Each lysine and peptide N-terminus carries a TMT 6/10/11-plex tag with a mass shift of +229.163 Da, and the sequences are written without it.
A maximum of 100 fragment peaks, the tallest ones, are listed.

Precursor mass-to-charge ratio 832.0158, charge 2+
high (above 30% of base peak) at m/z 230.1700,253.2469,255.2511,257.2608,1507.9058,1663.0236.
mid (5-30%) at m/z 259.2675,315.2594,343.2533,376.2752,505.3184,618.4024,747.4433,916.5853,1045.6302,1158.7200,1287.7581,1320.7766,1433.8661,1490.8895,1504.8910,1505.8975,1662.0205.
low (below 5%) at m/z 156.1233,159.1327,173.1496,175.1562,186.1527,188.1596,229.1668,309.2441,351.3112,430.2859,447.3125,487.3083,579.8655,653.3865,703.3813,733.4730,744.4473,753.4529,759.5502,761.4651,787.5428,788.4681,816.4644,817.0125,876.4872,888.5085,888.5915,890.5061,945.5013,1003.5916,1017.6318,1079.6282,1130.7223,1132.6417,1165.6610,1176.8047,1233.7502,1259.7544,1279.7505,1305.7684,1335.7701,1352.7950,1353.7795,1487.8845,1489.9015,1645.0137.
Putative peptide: LSKEEIEK
Match confidence: 99%
Mods: only the fixed ones
Calculated monoisotopic mass: 1662.0172 Da
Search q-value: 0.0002
Observed mass: 1662.017 Da
Assigned peaks: 376.2752 is y1+, 505.3184 is y2+, 618.4024 is y3+, 747.4433 is y4+, 876.4872 is y5+, 1233.7502 is y6+, 1320.7766 is y7+, 343.2533 is b1+, 430.2859 is b2+, 787.5428 is b3+, 916.5853 is b4+, 1045.6302 is b5+, 1158.7200 is b6+, 579.8655 is b6++, 1287.7581 is b7+, 487.3083 is y2-H2O+, 315.2594 is a1+, 759.5502 is a3+, 888.5915 is a4+, 1017.6318 is a5+, 1130.7223 is a6+, 1259.7544 is a7+, 1663.0236 is parent+, 230.1700 is tag ion

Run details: Derived from Lathyrus oleraceus subsp. oleraceus. The sample: material: seed protein isolate. The protein sample was treated with trypsin for digestion. Spectra were acquired on Q Exactive.